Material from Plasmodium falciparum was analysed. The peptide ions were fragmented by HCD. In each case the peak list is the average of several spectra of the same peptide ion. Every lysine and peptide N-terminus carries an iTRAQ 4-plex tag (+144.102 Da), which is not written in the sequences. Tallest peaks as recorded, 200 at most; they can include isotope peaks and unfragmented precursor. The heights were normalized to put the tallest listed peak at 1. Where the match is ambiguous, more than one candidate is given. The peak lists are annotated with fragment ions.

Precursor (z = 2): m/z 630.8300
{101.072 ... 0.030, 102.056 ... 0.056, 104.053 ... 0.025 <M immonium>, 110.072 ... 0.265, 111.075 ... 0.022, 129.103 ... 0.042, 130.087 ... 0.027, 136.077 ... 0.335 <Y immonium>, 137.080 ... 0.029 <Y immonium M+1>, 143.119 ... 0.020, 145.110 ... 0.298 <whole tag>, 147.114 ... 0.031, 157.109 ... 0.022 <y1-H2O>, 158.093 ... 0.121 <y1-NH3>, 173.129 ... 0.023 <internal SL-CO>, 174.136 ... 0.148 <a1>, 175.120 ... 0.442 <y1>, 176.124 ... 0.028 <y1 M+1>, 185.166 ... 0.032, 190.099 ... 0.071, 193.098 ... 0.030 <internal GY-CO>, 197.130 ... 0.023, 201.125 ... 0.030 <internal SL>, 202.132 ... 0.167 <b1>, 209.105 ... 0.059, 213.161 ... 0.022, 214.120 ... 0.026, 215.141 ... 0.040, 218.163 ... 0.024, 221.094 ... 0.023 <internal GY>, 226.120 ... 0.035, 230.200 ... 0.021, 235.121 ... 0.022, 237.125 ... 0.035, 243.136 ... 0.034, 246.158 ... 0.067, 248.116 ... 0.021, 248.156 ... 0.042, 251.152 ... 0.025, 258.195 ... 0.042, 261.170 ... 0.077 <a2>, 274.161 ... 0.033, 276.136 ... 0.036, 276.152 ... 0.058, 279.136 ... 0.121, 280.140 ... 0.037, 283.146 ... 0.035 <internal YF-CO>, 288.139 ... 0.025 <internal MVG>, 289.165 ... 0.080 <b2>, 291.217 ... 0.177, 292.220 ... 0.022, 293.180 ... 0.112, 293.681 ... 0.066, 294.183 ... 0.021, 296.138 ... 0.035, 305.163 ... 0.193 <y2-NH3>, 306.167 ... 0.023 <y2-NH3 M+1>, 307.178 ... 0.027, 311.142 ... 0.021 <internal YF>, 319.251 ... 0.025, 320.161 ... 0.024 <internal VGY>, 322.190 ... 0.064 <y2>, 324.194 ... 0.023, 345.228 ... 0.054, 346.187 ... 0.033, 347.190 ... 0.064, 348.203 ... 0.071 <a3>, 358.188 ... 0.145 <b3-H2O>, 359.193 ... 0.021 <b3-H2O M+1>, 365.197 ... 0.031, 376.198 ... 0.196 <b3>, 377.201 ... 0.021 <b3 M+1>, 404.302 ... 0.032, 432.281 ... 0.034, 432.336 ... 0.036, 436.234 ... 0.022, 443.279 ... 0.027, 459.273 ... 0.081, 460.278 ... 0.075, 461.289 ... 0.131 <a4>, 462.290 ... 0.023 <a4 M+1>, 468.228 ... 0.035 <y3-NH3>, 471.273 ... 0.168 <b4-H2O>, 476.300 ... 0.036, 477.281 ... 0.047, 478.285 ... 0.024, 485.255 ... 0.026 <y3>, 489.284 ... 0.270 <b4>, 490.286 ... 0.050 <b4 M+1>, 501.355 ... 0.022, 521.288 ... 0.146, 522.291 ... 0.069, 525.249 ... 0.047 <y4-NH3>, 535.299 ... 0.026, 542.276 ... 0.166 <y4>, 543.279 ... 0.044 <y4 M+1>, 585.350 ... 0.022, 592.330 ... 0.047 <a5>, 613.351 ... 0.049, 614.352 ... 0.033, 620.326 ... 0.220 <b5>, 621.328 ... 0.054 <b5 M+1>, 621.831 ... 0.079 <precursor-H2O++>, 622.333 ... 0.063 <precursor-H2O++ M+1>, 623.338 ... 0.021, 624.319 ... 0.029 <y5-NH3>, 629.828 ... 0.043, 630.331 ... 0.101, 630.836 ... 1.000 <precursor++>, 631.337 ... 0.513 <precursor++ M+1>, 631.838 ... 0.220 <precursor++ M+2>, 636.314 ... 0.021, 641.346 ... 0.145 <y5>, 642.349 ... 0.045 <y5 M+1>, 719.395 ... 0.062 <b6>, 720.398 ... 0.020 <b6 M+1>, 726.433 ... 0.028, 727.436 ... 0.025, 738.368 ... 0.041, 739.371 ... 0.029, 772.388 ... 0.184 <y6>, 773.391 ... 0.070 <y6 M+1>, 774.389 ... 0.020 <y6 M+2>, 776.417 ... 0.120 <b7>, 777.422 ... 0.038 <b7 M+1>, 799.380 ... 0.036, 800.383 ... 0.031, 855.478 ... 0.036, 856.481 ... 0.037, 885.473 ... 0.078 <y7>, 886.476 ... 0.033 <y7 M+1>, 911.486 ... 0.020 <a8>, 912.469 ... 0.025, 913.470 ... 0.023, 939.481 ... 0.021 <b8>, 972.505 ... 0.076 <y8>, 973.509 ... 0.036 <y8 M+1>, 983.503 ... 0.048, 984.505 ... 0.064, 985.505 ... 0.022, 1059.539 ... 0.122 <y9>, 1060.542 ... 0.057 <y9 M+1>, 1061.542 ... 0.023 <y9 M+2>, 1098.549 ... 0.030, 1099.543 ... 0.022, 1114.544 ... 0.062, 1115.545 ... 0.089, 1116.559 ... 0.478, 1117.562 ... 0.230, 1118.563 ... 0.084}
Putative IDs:
1. GSSLMVGYFR	high, 99%
Modifications: only the fixed ones; Elemental formula: C54[13C]3H89N14[15N]O15S; Calculated mass: 1259.6454 Da; Backbone bonds with an ion: 9 of 9